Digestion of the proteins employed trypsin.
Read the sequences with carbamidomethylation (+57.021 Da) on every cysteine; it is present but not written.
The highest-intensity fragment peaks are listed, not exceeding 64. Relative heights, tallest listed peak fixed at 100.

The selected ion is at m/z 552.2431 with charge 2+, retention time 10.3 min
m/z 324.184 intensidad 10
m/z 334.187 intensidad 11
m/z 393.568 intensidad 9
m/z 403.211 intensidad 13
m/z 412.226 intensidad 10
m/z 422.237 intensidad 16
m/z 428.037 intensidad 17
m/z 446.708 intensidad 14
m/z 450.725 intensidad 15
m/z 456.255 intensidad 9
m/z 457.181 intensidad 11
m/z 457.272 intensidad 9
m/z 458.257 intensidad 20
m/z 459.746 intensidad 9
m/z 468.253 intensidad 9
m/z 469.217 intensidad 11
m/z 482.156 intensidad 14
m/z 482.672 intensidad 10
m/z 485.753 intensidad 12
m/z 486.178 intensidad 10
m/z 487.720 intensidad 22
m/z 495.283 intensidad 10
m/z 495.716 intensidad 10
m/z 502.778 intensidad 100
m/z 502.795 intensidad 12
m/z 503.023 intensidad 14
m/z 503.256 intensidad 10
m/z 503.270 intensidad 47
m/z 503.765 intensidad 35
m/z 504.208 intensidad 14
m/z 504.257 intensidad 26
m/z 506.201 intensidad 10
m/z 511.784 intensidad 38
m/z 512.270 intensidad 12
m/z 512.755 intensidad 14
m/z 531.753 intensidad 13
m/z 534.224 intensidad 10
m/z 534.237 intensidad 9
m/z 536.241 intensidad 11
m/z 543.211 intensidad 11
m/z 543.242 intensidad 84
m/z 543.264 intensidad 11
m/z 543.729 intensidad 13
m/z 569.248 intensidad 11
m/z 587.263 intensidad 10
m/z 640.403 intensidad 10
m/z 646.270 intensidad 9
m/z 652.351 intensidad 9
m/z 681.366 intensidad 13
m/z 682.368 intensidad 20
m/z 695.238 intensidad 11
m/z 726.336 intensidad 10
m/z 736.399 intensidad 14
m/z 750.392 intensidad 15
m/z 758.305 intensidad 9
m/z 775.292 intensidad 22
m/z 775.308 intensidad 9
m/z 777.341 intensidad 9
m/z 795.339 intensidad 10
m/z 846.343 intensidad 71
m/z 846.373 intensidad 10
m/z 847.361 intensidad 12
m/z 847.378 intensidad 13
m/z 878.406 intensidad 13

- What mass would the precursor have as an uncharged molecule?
  1102.472 Da. Working: subtract the proton mass 1.00728 from the m/z, then multiply by 2.

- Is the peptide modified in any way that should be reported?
  Affirmative: phosphorylation on Y7.

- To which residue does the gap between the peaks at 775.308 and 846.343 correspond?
  The gap comes to 71.035. The residue that fits is alanine (A), residue mass 71.037.

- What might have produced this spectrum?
  1) EKAEEVY(+79.97)R [0.99]

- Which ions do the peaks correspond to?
  - y4, 646.27
- y5 +E, 775.31
- y6 +A, 846.34
- y7^2 +K, 487.72
- b5, 587.26
- b5-18, 569.25
- parent-98^2, 503.26
- parent-18^2, 543.24
- parent-17^2, 543.73

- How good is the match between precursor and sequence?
  The error is +1.8 ppm, given a calculated m/z of 552.2421.

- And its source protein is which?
  Charged multivesicular body protein 7 (CHMP7, Q8WUX9), residues 158 to 165.

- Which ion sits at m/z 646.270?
  The peak at m/z 646.270 is assigned to y4, which represents the last 4 residues (EVYR), charge 1+.

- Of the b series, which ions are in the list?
  b5.